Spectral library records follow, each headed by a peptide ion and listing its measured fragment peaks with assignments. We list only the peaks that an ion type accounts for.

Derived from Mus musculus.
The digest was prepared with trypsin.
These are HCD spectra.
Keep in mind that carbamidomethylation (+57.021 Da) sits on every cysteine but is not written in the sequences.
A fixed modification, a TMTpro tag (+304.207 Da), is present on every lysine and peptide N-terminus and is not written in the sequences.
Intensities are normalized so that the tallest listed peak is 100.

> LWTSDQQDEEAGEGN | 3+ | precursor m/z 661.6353
159.092 13 Imm-W
173.056 100 y2-NH3
187.071 43 internal GE
190.082 89 y2
244.093 41 internal DQ
245.077 24 internal DE
258.108 15 internal EAG
259.092 14 internal EE
305.214 18 cleaved tag
356.108 12 internal DEE-H2O
358.136 16 y4-H2O
374.120 13 internal DEE
376.146 11 y4
390.304 12 a1
418.298 83 b1
604.378 86 b2
687.415 20 b3-H2O
705.426 70 b3
774.448 14 b4-H2O
792.457 48 b4
907.485 56 b5
1035.541 53 b6
1163.602 30 b7
1278.631 16 b8
Posterior probability: 99%

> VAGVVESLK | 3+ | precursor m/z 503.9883
173.128 8 internal SL-CO
199.071 6 internal ES-H2O
201.123 6 internal SL
217.082 2 internal ES
229.118 10 internal VE
282.706 4 y2++
298.140 9 internal VES-H2O
305.214 3 cleaved tag
316.150 3 internal VES
376.289 2 a1
404.283 8 b1
451.320 90 y1
475.320 4 b2
532.342 32 b3
564.405 23 y2
603.415 9 a4
631.410 100 b4
633.425 2 y3-H2O
651.436 31 y3
702.484 1 a5
730.479 33 b5
762.468 8 y4-H2O
780.479 16 y4
859.521 9 b6
879.547 2 y5
928.543 18 b7-H2O
946.554 5 b7
Posterior probability: 99%